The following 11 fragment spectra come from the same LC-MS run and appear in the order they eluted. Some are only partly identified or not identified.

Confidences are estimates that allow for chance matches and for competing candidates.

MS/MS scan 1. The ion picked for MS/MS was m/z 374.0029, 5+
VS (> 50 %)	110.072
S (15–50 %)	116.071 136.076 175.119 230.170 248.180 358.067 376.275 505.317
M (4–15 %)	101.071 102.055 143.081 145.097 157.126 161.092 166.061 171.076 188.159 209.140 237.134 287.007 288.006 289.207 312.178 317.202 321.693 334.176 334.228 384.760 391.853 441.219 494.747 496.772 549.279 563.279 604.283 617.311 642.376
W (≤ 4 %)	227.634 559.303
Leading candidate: SK[+229.1629]GQENDHVHEK[+229.1629]
P(correct): 70%
Next best: none close
Peak identities:
376.28	y1
505.32	y2
642.38	y3
321.69	y3^2
494.75	b7^2
563.28	b8^2
101.07	immonium Q
102.06	immonium E
110.07	immonium H
230.17	tag ion

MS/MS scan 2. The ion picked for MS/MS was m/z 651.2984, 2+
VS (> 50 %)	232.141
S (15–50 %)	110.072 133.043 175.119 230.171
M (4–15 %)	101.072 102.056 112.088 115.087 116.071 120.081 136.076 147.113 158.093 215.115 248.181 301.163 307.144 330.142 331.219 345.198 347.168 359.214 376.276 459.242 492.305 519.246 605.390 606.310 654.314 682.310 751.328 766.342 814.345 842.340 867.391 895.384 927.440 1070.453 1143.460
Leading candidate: [+229.1629]-EC[+57.0215]YC[+57.0215]LN[+0.9840]GR
P(correct): 90%
Next best: none close
Error: +6.1 ppm
Explained intensity: 66%
Source protein: Cysteine-rich motor neuron 1 protein (CRIM1, Q9NZV1)
Residues: 628-635
Peak identities:
175.12	y1
232.14	y2
347.17	y3
359.21	b1
519.25	b2
682.31	b3
842.34	b4
1070.45	b6
158.09	y1-17
215.12	y2-17
330.14	y3-17
331.22	a1
654.31	a3
814.35	a4
102.06	immonium E
112.09	immonium R-17
133.04	immonium C(cam)
136.08	immonium Y
230.17	tag ion

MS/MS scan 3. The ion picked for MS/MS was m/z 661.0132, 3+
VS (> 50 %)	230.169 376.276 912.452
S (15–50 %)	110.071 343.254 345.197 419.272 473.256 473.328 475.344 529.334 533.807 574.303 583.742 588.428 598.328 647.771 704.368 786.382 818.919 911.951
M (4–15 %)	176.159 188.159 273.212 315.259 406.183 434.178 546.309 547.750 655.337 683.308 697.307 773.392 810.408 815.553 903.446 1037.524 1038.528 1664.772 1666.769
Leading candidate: [+229.1629]-DQTPDENDQVIVK[+229.1629] with a sodium ion in place of a proton (+21.982 Da) (unlocalised)
P(correct): 90%
Next best: none close
Source protein: Insulin-like growth factor 2 mRNA-binding protein 1 (IGF2BP1, Q9NZI8)
Residues: 526-538
Peak identities:
376.28	y1
475.34	y2
588.43	y3
815.55	y5
598.33	y8^2
704.37	y10^2
818.92	y12^2
345.20	b1
473.26	b2
574.30	b3
786.38	b5
810.41	y12-17^2
546.31	a3
655.34	precursor-17^3
230.17	tag ion

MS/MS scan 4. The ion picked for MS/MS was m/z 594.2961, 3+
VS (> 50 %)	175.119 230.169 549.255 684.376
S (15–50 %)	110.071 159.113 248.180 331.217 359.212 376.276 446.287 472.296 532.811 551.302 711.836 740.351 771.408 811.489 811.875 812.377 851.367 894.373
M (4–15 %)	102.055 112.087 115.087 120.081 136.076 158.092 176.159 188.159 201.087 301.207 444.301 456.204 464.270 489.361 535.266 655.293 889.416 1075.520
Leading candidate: [+229.1629]-ELPDSVPQEC[+57.0215]TVR + a sodium ion in place of a proton (+21.982 Da) (site open)
P(correct): 90%
Next best: none close
Source protein: Myoferlin (MYOF, Q9NZM1)
Residues: 1544-1556
Peak identities:
175.12	y1
535.27	y4
456.20	y7^2
549.26	y9^2
655.29	y11^2
711.84	y12^2
359.21	b1
472.30	b2
684.38	b4
771.41	b5
158.09	y1-17
894.37	y7-17
331.22	a1
444.30	a2
102.06	immonium E
112.09	immonium R-17
230.17	tag ion

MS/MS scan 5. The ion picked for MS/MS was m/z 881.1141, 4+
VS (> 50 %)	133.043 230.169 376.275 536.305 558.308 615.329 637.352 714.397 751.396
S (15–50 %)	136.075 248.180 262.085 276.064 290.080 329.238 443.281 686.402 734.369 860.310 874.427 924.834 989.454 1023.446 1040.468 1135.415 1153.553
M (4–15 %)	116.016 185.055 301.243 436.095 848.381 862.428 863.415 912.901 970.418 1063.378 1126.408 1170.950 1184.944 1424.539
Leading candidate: unassigned

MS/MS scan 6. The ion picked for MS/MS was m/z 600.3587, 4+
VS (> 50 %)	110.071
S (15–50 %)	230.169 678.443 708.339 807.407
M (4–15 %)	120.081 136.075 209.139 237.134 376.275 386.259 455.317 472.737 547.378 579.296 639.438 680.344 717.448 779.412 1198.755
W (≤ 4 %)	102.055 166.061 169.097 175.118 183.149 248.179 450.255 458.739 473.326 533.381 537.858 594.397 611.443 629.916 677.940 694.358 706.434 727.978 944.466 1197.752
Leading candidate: [+229.1629]-GYEEVHVPALK[+229.1629]PK[+229.1629]PF
P(correct): 99%
Next best: none close
Error: +1.2 ppm
Explained intensity: 85%
Source protein: U5 small nuclear ribonucleoprotein 200 kDa helicase (SNRNP200, O75643)
Residues: 441-455
Peak identities:
717.45	y4
537.86	y5^2
594.40	y6^2
629.92	y7^2
678.44	y8^2
727.98	y9^2
450.26	b2
579.30	b3
708.34	b4
807.41	b5
944.47	b6
472.74	b6^2
680.34	a4
779.41	a5
169.10	int PA
209.14	int VH-28
237.13	int VH
455.32	int K[+229.1629]P
639.44	int PALK[+229.1629]
102.06	immonium E
110.07	immonium H
120.08	immonium F
136.08	immonium Y
230.17	tag ion

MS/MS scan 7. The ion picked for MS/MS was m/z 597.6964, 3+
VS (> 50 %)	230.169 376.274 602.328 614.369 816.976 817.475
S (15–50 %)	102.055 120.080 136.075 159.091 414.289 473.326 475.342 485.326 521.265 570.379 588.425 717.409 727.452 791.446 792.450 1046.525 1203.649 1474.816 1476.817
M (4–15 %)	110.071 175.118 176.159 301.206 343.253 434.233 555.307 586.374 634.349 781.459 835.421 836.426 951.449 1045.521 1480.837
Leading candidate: [+229.1629]-GGPNIITLADIVK[+229.1629] and a sodium ion in place of a proton (+21.982 Da), position not fixed by the fragments
P(correct): 40%
Next best: none close
Peak identities:
376.27	y1
475.34	y2
588.43	y3
555.31	b4
1203.65	b10
230.17	tag ion

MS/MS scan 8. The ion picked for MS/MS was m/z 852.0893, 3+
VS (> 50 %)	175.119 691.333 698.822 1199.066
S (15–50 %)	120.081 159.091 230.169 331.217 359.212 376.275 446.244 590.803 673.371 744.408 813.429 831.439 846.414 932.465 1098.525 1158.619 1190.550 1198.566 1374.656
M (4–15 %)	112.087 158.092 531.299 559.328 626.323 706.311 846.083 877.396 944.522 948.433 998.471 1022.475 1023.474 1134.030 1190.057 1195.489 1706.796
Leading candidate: [+229.1629]-ESLNASIVDAINQAADC[+57.0215]WGIR + a sodium ion in place of a proton (+21.982 Da) (site open)
P(correct): 90%
Next best: none close
Source protein: Stomatin-like protein 2, mitochondrial (STOML2, Q9UJZ1)
Residues: 151-171
Peak identities:
175.12	y1
531.30	y4
691.33	y5
877.40	y7
948.43	y8
1374.66	y12
998.47	y18^2
1098.53	y20^2
359.21	b1
446.24	b2
559.33	b3
673.37	b4
744.41	b5
831.44	b6
944.52	b7
158.09	y1-17
1706.80	y15-17
813.43	b6-18
331.22	a1
846.08	precursor-18^3
846.41	precursor-17^3
112.09	immonium R-17
159.09	immonium W
230.17	tag ion

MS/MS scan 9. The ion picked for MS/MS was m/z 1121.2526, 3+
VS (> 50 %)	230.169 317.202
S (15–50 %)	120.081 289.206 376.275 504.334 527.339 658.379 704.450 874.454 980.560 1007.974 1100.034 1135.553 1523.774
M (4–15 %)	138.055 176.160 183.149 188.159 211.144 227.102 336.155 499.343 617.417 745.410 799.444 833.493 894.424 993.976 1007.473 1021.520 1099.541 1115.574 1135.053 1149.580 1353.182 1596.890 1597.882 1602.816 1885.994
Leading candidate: [+229.1629]-SPLMSEFQSQISSNPELAAIFESIQK[+229.1629] and a sodium ion in place of a proton (+21.982 Da), position not fixed by the fragments
P(correct): 90%
Next best: none close
Source protein: Cullin-associated NEDD8-dissociated protein 1 (CAND1, Q86VP6)
Residues: 1192-1217
Peak identities:
376.28	y1
504.33	y2
617.42	y3
704.45	y4
833.49	y5
980.56	y6
1596.89	y12
317.20	b1
527.34	b3
658.38	b4
745.41	b5
874.45	b6
1021.52	b7
1149.58	b8
289.21	a1
499.34	a3
1115.57	precursor-17^3
183.15	int PL-28
211.14	int PL
336.16	int E[+21.9819]LA
120.08	immonium F
230.17	tag ion
1597.88	y12 13C

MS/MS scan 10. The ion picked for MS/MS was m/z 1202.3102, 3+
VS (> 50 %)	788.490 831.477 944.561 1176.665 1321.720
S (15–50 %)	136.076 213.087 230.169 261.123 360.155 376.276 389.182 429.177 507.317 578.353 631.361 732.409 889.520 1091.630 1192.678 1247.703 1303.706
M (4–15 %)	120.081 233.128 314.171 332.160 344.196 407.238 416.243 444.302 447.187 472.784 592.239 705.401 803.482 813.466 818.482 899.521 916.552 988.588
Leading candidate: [+229.1629]-SSLNTVIFTEPDFSYLEALAPYQPLAMK[+229.1629] with an M+1 precursor
P(correct): 99%
Next best: none close
Explained intensity: 85%
Source protein: Integrator complex subunit 9 (INTS9, Q9NV88)
Residues: 415-442
Peak identities:
376.28	y1
507.32	y2
578.35	y3
788.49	y5
916.55	y6
1176.67	y8
1247.70	y9
631.36	b4
732.41	b5
831.48	b6
944.56	b7
1091.63	b8
1192.68	b9
1321.72	b10
899.52	y6-17
813.47	b6-18
1303.71	b10-18
803.48	a6
213.09	int PD
233.13	int PY-28
261.12	int PY
314.17	int LEA
332.16	int APY
360.16	int PDF
389.18	int PYQ
447.19	int PDFS
120.08	immonium F
136.08	immonium Y
230.17	tag ion

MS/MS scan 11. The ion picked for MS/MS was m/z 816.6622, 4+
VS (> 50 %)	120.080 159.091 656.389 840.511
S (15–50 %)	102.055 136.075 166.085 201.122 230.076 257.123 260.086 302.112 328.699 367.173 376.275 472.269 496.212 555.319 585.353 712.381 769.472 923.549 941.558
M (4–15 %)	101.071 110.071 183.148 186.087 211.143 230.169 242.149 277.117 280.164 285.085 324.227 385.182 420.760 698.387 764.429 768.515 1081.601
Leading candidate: [+229.1629]-NQLALATWTIQGAANALSGDVWDIDNEF with an M+1 precursor
P(correct): 85%
Next best: none close
Explained intensity: 71%
Source protein: Transferrin receptor protein 1 (TFRC, P02786)
Residues: 733-760
Peak identities:
166.09	y1
472.27	b2
585.35	b3
656.39	b4
769.47	b5
840.51	b6
941.56	b7
277.12	y2-18
923.55	b7-18
186.09	int QG
201.12	int LS
230.08	int DN
242.15	int QL
257.12	int QGA
260.09	int SGD
302.11	int WD
101.07	immonium Q
102.06	immonium E
120.08	immonium F
159.09	immonium W
230.17	tag ion

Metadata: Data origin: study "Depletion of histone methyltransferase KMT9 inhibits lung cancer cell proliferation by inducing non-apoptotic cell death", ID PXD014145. The sample derives from Homo sapiens. Sample details: strain: A549; material: cells; time: 3 days after transfection; medium: DMEM with 10% fetal calf serum; mixed conditions: siControl and siKMT9alpha knock-down, 4 replicates each. The digesting enzyme was trypsin. MS/MS on Q Exactive, fragmentation by HCD.